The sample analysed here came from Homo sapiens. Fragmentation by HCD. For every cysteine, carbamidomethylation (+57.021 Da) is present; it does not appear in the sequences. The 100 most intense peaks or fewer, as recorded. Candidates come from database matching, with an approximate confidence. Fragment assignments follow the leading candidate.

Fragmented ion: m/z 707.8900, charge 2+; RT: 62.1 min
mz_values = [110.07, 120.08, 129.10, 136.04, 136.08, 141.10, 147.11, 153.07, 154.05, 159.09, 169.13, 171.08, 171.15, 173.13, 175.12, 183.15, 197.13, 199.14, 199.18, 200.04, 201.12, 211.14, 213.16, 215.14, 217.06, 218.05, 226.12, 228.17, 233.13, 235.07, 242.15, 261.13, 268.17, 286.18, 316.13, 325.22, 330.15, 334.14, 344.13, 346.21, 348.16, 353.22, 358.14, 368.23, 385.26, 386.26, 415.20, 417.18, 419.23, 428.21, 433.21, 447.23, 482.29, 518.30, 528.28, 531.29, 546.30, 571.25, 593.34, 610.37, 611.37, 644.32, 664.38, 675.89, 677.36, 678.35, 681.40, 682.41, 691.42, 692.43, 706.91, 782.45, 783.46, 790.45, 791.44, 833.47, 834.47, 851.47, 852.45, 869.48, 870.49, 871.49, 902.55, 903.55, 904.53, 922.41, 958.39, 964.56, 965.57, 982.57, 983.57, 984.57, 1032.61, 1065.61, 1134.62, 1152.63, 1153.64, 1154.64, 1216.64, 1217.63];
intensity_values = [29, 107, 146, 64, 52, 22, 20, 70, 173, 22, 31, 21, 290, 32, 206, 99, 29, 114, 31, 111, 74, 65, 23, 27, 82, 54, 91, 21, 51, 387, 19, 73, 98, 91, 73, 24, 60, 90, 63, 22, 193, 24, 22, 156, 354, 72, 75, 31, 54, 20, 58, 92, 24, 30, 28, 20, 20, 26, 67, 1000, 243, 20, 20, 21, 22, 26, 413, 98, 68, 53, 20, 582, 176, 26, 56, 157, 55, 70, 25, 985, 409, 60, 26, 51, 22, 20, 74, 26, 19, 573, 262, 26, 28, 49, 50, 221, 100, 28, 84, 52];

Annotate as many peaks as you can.
y1 175.12
y3 385.26
y5 610.37
y6 681.40
y7 782.45
y8 869.48
y9 982.57
y11 1216.64
b2 199.14
b3 286.18
b4 433.21
b5 546.30
y3-NH3 368.23
y5-NH3 593.34
y6-NH3 664.38
y8-H2O 851.47
y8-NH3 852.45
y9-H2O 964.56
y10-CH4SO 1065.61
y11-CH4SO 1152.63
b3-H2O 268.17
b4-H2O 415.20
b5-H2O 528.28
a2 171.15
a5 518.30
parent-CH4SO^2 675.89
internal LS-CO 173.13
internal PI-CO 183.15
internal LS 201.12
internal PI 211.14
internal SM[Oxidation]-H2O 217.06
internal PQ 226.12
internal M[Oxidation]L-CO 233.13
internal SM[Oxidation] 235.07
internal M[Oxidation]L 261.13
internal VSM[Oxidation]-H2O 316.13
internal SM[Oxidation]L-H2O 330.15
internal VSM[Oxidation] 334.14
internal SM[Oxidation]L 348.16
internal VSM[Oxidation]L 447.23
y3 iso1 386.26
y5 iso1 611.37
y6 iso1 682.41
y7 iso1 783.46
y8 iso1 870.49
y8 iso2 871.49
y9-H2O iso1 965.57
y9 iso1 983.57
y9 iso2 984.57
y11-CH4SO iso1 1153.64
y11-CH4SO iso2 1154.64

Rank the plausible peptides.
VVSM[Oxidation]LSTAPQPIR
Chance of being right: 0.99

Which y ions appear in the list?
y1, y3, y5, y6, y7, y8, y9 and y11.